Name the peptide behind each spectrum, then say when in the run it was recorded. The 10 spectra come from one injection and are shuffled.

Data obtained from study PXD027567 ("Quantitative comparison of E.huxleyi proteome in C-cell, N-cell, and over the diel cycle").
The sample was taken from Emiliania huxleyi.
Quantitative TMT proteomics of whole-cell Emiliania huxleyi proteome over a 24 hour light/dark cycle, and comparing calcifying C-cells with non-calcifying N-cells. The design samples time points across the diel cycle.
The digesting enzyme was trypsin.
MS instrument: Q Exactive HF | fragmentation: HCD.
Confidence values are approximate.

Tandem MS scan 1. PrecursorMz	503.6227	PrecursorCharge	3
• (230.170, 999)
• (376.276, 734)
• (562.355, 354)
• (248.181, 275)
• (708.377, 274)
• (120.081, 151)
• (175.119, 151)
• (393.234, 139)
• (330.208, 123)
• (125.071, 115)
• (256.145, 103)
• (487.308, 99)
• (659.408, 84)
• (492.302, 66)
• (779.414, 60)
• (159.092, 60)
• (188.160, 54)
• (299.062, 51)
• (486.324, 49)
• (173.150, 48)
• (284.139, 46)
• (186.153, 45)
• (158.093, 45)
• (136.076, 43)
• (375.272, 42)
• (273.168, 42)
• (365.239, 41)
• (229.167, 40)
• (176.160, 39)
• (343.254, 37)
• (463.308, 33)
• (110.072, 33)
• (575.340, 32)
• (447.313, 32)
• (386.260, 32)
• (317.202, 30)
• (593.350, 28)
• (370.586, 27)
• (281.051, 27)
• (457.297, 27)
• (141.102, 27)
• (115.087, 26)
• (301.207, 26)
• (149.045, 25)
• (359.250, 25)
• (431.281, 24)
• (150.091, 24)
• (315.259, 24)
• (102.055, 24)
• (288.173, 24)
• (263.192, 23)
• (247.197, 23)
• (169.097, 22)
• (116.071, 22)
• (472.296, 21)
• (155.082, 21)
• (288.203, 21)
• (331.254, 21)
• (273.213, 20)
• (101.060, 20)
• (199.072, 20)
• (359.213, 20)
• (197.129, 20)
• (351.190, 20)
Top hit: (tmt)-YVTDAAPWK(tmt)
ID confidence: 0.99
Labelled peaks:
376.276	y1 +K(tmt)
562.355	y2 +W
659.408	y3 +P
330.208	y3^2
393.234	b1 +(tmt)-Y
492.302	b2 +V
593.350	b3 +T
708.377	b4 +D
779.414	b5 +A
359.250	y1-NH3
273.168	y2-NH3^2
575.340	b3-H2O
365.239	a1
141.102	int(AP-CO)
169.097	int(AP)
256.145	int(PW-CO)
284.139	int(PW)
136.076	Imm-Y
159.092	Imm-W
230.170	tag ion
Elution time: 136.9 minutes

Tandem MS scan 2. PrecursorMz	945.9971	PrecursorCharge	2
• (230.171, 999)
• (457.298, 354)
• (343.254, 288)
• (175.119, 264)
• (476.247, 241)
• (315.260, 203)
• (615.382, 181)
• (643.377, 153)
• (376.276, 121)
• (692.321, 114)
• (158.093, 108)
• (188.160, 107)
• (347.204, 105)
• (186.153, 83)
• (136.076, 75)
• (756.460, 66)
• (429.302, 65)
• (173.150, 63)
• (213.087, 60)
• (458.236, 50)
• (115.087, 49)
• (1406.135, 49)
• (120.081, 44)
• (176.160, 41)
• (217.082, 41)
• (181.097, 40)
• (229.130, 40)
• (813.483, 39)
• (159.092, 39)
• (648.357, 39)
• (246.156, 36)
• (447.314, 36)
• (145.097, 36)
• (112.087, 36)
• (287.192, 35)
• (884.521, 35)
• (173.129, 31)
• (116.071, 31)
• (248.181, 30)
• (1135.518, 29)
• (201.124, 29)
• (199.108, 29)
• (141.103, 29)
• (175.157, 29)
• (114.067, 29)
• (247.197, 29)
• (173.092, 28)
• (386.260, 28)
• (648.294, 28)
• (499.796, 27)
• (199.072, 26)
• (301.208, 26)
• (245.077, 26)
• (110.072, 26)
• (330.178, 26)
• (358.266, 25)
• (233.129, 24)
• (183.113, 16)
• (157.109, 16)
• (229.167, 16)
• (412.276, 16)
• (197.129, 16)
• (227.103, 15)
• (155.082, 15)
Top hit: (tmt)-LNWLGASLDTDETAR
ID confidence: 0.99
Labelled peaks:
175.119	y1 +R
246.156	y2 +A
347.204	y3 +T
476.247	y4 +E
692.321	y6 +TD
1135.518	y11
343.254	b1 +(tmt)-L
457.298	b2 +N
643.377	b3 +W
756.460	b4 +L
813.483	b5 +G
884.521	b6 +A
157.109	y1-H2O
158.093	y1-NH3
229.130	y2-NH3
330.178	y3-NH3
458.236	y4-H2O
315.260	a1
429.302	a2
615.382	a3
145.097	int(TA-CO)
155.082	int(TA-H2O)
173.092	int(TA)
173.129	int(SL-CO)
183.113	int(SL-H2O)
199.072	int(DT-H2O)
201.124	int(SL)
217.082	int(DT)
245.077	int(DE)
112.087	Imm-R-NH3
159.092	Imm-W
230.171	tag ion
Elution time: 189.7 minutes

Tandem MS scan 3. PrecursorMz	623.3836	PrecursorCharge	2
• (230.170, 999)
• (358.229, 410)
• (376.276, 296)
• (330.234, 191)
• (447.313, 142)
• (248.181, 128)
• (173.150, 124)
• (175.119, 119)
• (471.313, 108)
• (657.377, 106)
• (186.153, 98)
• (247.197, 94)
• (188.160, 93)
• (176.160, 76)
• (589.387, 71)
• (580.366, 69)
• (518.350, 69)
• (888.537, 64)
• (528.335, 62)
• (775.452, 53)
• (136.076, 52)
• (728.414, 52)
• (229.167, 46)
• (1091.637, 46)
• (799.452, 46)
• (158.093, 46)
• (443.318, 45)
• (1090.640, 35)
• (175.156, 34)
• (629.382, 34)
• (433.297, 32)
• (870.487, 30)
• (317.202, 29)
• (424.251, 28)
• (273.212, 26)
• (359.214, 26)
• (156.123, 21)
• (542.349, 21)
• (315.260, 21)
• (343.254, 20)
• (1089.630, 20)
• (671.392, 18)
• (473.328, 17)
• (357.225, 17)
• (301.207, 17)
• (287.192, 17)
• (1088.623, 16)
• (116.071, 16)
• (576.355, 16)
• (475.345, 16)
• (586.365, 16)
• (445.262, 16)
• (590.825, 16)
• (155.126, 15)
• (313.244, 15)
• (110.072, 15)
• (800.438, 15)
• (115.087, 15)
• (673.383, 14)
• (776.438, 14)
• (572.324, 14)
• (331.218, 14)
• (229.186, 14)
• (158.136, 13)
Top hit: (tmt)-QLGEAAAK(tmt)
ID confidence: 0.99
Labelled peaks:
376.276	y1 +K(tmt)
447.313	y2 +A
518.350	y3 +A
589.387	y4 +A
775.452	y6 +GE
888.537	y7 +L
358.229	b1 +(tmt)-Q
471.313	b2 +L
528.335	b3 +G
657.377	b4 +E
728.414	b5 +A
799.452	b6 +A
870.487	b7 +A
330.234	a1
443.318	a2
629.382	a4
230.170	tag ion
Elution time: 44.4 minutes

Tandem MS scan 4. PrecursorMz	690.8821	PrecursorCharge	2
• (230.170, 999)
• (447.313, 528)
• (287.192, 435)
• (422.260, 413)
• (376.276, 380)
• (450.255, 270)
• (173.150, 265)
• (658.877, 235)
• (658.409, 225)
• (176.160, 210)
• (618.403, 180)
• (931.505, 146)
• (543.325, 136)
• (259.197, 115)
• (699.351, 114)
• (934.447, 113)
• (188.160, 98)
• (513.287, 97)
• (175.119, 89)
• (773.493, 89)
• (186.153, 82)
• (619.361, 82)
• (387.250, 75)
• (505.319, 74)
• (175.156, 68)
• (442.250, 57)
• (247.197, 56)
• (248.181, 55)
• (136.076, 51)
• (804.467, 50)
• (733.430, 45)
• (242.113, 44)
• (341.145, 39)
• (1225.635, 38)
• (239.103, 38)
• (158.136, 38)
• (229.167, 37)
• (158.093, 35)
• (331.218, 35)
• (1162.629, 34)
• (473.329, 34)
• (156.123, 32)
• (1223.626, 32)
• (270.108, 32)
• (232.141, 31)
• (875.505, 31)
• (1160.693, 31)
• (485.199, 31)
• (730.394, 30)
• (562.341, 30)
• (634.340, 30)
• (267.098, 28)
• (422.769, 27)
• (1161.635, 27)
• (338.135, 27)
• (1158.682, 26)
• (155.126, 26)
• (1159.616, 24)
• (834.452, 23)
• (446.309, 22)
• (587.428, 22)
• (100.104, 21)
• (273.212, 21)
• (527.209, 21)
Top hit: (tmt)-GYPSQGDAK(tmt)
ID confidence: 0.99
Labelled peaks:
376.276	y1 +K(tmt)
447.313	y2 +A
562.341	y3 +D
619.361	y4 +G
834.452	y6 +SQ
931.505	y7 +P
287.192	b1 +(tmt)-G
450.255	b2 +Y
634.340	b4 +PS
934.447	b7 +QGD
730.394	y5-NH3
259.197	a1
422.260	a2
485.199	int(PSQGD)
136.076	Imm-Y
230.170	tag ion
Elution time: 31.1 minutes

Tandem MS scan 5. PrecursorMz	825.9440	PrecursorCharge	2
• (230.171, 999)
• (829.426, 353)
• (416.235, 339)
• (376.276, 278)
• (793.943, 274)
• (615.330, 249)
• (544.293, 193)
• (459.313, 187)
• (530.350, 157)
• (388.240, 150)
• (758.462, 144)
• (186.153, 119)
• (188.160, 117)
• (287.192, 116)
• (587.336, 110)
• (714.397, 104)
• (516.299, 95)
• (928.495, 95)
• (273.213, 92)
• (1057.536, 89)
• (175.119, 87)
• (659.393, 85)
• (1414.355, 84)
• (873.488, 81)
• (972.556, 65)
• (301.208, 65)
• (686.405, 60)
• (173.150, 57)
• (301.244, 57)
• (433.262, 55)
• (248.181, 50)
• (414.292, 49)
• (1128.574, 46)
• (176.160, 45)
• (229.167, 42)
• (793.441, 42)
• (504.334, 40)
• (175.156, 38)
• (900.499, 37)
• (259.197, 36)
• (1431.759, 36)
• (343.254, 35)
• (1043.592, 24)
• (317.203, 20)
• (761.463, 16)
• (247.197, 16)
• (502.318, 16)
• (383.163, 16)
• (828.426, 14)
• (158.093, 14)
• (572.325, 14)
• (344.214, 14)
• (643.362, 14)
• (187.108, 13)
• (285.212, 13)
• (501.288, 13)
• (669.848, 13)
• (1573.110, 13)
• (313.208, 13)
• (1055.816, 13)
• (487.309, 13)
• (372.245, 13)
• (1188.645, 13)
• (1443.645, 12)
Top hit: (tmt)-GEQAVDVEAM(ox)K(tmt)
ID confidence: 0.99
Labelled peaks:
376.276	y1 +K(tmt)
287.192	b1 +(tmt)-G
416.235	b2 +E
544.293	b3 +Q
615.330	b4 +A
714.397	b5 +V
829.426	b6 +D
928.495	b7 +V
1057.536	b8 +E
1128.574	b9 +A
459.313	y2-CH4SO
530.350	y3-CH4SO
659.393	y4-CH4SO
758.462	y5-CH4SO
873.488	y6-CH4SO
972.556	y7-CH4SO
1043.592	y8-CH4SO
259.197	a1
388.240	a2
516.299	a3
587.336	a4
686.405	a5
900.499	a7
793.943	precursor-CH4SO^2
230.171	tag ion
Elution time: 65.2 minutes

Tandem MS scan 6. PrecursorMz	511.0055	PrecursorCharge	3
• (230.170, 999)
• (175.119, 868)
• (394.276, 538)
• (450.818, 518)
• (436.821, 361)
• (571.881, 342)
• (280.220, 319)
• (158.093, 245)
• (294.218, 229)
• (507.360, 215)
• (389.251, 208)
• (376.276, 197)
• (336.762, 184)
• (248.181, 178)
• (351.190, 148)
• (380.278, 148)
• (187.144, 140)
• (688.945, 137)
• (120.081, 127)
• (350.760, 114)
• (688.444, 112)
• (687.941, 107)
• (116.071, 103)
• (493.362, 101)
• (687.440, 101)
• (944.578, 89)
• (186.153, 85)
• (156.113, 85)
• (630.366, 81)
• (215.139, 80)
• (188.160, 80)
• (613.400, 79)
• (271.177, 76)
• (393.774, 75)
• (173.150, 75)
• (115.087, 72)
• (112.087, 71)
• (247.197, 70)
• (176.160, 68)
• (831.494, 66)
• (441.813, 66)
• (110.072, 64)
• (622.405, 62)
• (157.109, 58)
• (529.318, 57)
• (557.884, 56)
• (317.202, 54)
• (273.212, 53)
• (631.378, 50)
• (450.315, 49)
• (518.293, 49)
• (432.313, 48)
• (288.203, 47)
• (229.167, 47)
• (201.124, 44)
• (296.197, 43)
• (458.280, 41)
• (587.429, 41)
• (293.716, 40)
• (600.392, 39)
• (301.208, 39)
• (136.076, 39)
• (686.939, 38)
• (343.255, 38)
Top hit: (tmt)-K(tmt)LSLIETLR
ID confidence: 0.99
Labelled peaks:
175.119	y1 +R
288.203	y2 +L
389.251	y3 +T
518.293	y4 +E
631.378	y5 +I
831.494	y7 +SL
944.578	y8 +L
587.429	b1 +(tmt)-K(tmt)
294.218	b1^2
350.760	b2^2 +L
394.276	b3^2 +S
450.818	b4^2 +L
507.360	b5^2 +I
571.881	b6^2 +E
622.405	b7^2 +T
157.109	y1-H2O
158.093	y1-NH3
271.177	y2-NH3
441.813	b4-H2O^2
613.400	b7-H2O^2
187.144	int(TL-CO)
201.124	int(LS)
215.139	int(TL)
112.087	Imm-R-NH3
230.170	tag ion
Elution time: 147.3 minutes

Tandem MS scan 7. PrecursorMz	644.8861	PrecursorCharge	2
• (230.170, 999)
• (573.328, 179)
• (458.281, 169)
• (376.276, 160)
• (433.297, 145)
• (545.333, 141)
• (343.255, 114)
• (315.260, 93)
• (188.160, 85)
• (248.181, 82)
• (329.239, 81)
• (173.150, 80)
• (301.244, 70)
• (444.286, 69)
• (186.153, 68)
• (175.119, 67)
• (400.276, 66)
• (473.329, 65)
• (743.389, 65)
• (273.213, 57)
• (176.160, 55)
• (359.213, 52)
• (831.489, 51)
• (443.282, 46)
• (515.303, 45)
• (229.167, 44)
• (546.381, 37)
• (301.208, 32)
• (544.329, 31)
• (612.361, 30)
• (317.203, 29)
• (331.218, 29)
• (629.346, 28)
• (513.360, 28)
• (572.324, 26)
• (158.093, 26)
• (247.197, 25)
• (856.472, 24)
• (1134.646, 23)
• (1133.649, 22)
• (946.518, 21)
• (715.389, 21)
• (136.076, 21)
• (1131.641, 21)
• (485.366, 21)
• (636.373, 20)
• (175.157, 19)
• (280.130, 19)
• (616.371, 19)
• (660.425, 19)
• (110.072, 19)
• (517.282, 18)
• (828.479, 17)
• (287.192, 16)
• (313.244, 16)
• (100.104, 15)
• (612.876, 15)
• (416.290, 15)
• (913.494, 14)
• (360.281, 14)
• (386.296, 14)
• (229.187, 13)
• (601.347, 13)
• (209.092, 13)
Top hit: (tmt)-LDGNNIGK(tmt)
ID confidence: 0.99
Labelled peaks:
376.276	y1 +K(tmt)
433.297	y2 +G
546.381	y3 +I
660.425	y4 +N
831.489	y6 +GN
946.518	y7 +D
343.255	b1 +(tmt)-L
458.281	b2 +D
515.303	b3 +G
629.346	b4 +N
743.389	b5 +N
856.472	b6 +I
913.494	b7 +G
315.260	a1
601.347	a4
715.389	a5
828.479	a6
636.373	precursor-NH3^2
230.170	tag ion
Elution time: 72.2 minutes

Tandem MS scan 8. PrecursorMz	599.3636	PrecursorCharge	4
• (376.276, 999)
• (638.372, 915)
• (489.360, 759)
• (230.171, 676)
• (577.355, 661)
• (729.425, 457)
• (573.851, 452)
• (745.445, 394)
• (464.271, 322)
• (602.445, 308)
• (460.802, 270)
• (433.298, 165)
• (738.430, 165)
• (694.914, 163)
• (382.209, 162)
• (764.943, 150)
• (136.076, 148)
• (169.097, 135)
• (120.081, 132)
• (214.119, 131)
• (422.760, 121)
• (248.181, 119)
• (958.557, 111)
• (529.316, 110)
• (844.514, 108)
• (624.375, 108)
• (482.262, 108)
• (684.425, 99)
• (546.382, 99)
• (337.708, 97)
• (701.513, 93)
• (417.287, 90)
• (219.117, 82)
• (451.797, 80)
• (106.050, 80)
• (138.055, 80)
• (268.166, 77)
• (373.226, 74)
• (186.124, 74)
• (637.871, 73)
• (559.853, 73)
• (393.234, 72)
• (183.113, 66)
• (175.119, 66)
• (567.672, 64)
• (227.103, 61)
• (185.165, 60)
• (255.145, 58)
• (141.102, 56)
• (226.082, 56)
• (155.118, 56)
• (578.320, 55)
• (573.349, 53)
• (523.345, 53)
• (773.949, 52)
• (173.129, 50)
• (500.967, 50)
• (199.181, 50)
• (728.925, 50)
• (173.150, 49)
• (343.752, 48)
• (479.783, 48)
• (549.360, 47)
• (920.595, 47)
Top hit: (tmt)-K(tmt)VFSPEEISAM(ox)VLIK(tmt)
ID confidence: 0.99
Labelled peaks:
376.276	y1 +K(tmt)
489.360	y2 +I
602.445	y3 +L
701.513	y4 +V
343.752	b2^2 +(tmt)-K(tmt)V
417.287	b3^2 +F
920.595	b4 +S
460.802	b4^2
573.851	b6^2 +PE
638.372	b7^2 +E
694.914	b8^2 +I
738.430	b9^2 +S
773.949	b10^2 +A
728.925	y11-H2O^2
451.797	b4-H2O^2
729.425	b9-H2O^2
764.943	b10-H2O^2
227.103	int(PE)
120.081	Imm-F
230.171	tag ion
Elution time: 193.5 minutes

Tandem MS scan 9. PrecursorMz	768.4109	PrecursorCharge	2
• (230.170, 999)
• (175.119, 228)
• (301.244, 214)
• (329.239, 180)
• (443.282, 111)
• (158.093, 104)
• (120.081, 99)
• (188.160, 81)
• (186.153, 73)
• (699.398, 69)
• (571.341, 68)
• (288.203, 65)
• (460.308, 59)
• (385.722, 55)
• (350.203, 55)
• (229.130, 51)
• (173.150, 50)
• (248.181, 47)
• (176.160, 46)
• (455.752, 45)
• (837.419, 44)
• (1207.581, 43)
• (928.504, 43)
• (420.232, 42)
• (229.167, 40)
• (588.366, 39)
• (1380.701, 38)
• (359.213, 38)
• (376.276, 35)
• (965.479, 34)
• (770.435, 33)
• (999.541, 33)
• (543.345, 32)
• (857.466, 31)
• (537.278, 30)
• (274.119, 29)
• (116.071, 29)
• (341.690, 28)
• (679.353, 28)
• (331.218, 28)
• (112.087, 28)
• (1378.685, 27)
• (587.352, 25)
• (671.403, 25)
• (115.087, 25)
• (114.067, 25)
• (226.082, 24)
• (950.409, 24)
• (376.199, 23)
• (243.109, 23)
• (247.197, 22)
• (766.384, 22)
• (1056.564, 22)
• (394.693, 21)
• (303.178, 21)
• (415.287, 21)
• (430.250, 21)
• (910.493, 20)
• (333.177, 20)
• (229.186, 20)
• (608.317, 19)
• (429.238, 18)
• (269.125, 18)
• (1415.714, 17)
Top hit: (tmt)-VNQQASAAGSFAR
ID confidence: 0.99
Labelled peaks:
175.119	y1 +R
537.278	y5
608.317	y6 +A
679.353	y7 +A
766.384	y8 +S
837.419	y9 +A
965.479	y10 +Q
1207.581	y12 +NQ
329.239	b1 +(tmt)-V
443.282	b2 +N
571.341	b3 +Q
699.398	b4 +Q
770.435	b5 +A
857.466	b6 +S
928.504	b7 +A
999.541	b8 +A
1056.564	b9 +G
158.093	y1-NH3
229.130	y2-NH3
376.199	y3-NH3
910.493	b7-H2O
301.244	a1
415.287	a2
543.345	a3
671.403	a4
243.109	int(NQ)
112.087	Imm-R-NH3
120.081	Imm-F
230.170	tag ion
Elution time: 47.4 minutes

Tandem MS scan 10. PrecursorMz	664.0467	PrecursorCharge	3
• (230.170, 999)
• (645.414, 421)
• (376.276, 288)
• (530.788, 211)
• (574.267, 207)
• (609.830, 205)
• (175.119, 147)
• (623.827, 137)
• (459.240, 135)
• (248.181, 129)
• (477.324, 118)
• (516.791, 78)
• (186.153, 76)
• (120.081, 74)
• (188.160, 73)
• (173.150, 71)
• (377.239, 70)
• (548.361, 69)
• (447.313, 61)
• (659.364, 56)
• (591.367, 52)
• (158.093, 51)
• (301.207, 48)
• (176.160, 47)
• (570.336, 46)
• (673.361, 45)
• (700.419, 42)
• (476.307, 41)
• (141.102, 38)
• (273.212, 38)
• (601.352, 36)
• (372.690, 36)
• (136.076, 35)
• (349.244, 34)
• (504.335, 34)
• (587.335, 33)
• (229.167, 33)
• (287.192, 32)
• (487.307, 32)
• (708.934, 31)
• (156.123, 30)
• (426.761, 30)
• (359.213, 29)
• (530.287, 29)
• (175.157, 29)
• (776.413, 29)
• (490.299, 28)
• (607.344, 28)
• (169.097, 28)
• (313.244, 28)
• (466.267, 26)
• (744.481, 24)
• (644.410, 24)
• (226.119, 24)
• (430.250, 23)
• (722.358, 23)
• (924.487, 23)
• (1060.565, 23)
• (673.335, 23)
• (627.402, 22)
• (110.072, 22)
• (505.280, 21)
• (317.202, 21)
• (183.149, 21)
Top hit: (tmt)-GGDDK(tmt)EWVPATK(tmt)
ID confidence: 0.99
Labelled peaks:
376.276	y1 +K(tmt)
477.324	y2 +T
548.361	y3 +A
645.414	y4 +P
744.481	y5 +V
708.934	y8^2 +K(tmt)EW
287.192	b1 +(tmt)-G
459.240	b3 +GD
574.267	b4 +D
466.267	b5^2 +K(tmt)
1060.565	b6 +E
530.788	b6^2
623.827	b7^2 +W
673.361	b8^2 +V
627.402	y4-H2O
700.419	y8-NH3^2
230.170	tag ion
Elution time: 96.3 minutes